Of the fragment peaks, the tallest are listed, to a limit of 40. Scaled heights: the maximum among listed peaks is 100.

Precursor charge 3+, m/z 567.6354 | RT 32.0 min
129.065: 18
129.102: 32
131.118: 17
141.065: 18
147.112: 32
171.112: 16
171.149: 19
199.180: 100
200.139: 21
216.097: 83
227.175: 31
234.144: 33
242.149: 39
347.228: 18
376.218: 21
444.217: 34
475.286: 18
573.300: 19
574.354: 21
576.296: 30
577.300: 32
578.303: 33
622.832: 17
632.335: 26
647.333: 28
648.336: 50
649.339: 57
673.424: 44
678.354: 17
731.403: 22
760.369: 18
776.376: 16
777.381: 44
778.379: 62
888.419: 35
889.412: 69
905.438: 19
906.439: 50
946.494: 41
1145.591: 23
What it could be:
* TNIQVAQSQVEEARK [99%]
Molecular formula: C70H121N23O26; Error: -0.6 ppm; Explained intensity: 24%; Bond coverage: 7 of 14; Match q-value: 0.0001; From protein: Direct IAP-binding protein with low pI (DIABLO, A0A671YMC4); Position in protein: 212-226; Organism: Sparus aurata; Precursor neutral mass: 1699.884 Da
Peak annotations:
129.102  y1-H2O
147.112  y1
216.097  b2
573.300  y10 2+
622.832  y11 2+
632.335  y5
678.354  y12-NH3 2+
731.403  y6
946.494  y8
1145.591  y10

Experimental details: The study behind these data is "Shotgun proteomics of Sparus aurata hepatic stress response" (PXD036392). Taxon: Sparus aurata. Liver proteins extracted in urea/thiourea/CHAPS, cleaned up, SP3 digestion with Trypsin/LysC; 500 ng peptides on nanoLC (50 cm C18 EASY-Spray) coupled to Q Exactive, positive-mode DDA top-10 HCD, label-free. The sample: material: liver; trial: overcrowding; time: 54 days. Protein cleavage by trypsin. MS/MS acquired on Q Exactive.